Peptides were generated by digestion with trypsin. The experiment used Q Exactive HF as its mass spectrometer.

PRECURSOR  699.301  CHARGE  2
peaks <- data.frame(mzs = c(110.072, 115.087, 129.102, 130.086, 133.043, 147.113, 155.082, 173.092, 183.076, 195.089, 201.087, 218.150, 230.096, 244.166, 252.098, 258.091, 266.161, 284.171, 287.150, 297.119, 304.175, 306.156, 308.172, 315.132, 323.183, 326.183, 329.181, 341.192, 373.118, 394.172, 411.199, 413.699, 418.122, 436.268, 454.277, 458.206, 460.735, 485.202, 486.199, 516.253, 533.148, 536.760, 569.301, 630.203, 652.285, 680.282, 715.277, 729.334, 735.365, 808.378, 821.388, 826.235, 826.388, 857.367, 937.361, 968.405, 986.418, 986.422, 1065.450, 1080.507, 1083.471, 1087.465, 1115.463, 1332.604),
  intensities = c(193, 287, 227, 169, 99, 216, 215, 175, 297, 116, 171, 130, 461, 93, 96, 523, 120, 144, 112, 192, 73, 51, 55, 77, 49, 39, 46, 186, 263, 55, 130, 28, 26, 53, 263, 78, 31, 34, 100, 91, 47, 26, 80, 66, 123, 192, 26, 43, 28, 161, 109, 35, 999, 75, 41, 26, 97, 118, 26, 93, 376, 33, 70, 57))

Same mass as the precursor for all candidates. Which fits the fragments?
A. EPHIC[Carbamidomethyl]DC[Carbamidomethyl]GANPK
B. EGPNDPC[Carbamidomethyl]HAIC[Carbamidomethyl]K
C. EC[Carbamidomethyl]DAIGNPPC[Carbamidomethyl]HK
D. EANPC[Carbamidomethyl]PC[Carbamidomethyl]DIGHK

EANPC[Carbamidomethyl]PC[Carbamidomethyl]DIGHK, listed as D. Tally of matched b and y ions: 2 for A, 1 for B, 2 for C and 12 for D.

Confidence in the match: near certain, 99%
Interpreted peaks:
m/z 110.072: immonium H
m/z 129.102: y1-H2O+
m/z 130.086: y1-NH3+
m/z 133.043: immonium C(cam)
m/z 147.113: y1+
m/z 173.092: a2+
m/z 183.076: b2-H2O+
m/z 195.089: int. GH
m/z 201.087: b2+
m/z 230.096: int. PC[Carbamidomethyl]-CO
m/z 258.091: int. PC[Carbamidomethyl]
m/z 266.161: y2-H2O+
m/z 284.171: y2+
m/z 297.119: b3-H2O+
m/z 308.172: int. IGH
m/z 315.132: b3+
m/z 323.183: y3-H2O+
m/z 341.192: y3+
m/z 373.118: int. PC[Carbamidomethyl]D
m/z 394.172: b4-H2O+
m/z 413.699: y7++
m/z 418.122: int. C[Carbamidomethyl]PC[Carbamidomethyl]
m/z 436.268: y4-H2O+
m/z 454.277: y4+
m/z 485.202: y8-NH3++
m/z 486.199: int. PC[Carbamidomethyl]DI
m/z 533.148: int. C[Carbamidomethyl]PC[Carbamidomethyl]D
m/z 569.301: y5+
m/z 630.203: int. PC[Carbamidomethyl]PC[Carbamidomethyl]D
m/z 680.282: int. PC[Carbamidomethyl]DIGH
m/z 729.334: y6+
m/z 808.378: y7-H2O+
m/z 826.388: y7+
m/z 968.405: y8-H2O+
m/z 986.418: y8+
m/z 1083.471: y9+